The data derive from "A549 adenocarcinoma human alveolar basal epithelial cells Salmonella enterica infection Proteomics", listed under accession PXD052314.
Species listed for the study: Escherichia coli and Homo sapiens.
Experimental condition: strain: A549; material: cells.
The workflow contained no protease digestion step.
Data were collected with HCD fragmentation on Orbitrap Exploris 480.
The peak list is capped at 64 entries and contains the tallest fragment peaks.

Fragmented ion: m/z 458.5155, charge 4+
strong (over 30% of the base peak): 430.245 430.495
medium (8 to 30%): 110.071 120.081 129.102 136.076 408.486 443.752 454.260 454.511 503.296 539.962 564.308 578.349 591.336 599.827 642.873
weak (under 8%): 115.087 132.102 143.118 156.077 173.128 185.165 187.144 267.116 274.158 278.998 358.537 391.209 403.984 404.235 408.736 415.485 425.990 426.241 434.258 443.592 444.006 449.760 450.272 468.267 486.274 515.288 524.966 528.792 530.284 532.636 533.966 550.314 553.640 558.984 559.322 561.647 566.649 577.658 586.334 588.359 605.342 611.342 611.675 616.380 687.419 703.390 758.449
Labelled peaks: 132.10 is y1, 136.08 is imm. Y, 274.16 is b4++, 358.54 is b9+++, 391.21 is b3, 443.59 is b12+++, 454.26 is precursor-NH3++++, 454.51 is precursor-NH3++++ isotope, 486.27 is b13+++, 503.30 is y4, 528.79 is b9-NH3++, 530.28 is b4-NH3, 558.98 is y15+++, 559.32 is y15+++ isotope, 564.31 is b10-NH3++, 578.35 is y11++, 599.83 is b11-NH3++, 616.38 is y5, 642.87 is y12++, 687.42 is y6, 758.45 is y7
Assignment: RAYREGALRAALQRSL (confidence 99%)
PTMs: none | Chemical formula: C78H135N29O22 | Theoretical neutral mass: 1830.0336 Da | Mass error: -0.4 ppm | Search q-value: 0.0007 | Species: Homo sapiens | Neutral mass: 1830.033 Da